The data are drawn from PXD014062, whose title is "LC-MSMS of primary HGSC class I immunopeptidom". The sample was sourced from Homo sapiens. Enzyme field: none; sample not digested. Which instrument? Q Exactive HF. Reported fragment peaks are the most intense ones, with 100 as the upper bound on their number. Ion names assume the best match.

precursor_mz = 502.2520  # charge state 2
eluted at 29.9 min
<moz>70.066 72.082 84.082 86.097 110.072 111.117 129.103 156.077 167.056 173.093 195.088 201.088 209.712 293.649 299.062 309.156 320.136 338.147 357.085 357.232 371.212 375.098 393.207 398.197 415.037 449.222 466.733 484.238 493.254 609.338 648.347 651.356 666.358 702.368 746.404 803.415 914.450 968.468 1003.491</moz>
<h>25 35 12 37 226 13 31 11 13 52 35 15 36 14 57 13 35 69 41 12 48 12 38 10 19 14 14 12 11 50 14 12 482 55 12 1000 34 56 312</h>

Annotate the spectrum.
mz,ion
609.338,y5
666.358,y6 +G
803.415,y7 +H
466.733,y8 2+ +E
201.088,b2 +AE
338.147,b3 +H
648.347,y6-H2O
393.207,y7-H2O 2+
914.450,y8-H2O
320.136,b3-H2O
173.093,a2
1003.491,p
195.088,int. HG
72.082,imm(V)
110.072,imm(H)

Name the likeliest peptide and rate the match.
AEHGSFRVT (prob. 0.99)

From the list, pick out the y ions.
y5, y6, y7 and y8.

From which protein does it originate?
Run domain Beclin-1-interacting and cysteine-rich domain-containing protein (RUBCN, Q92622), residues 558 to 566.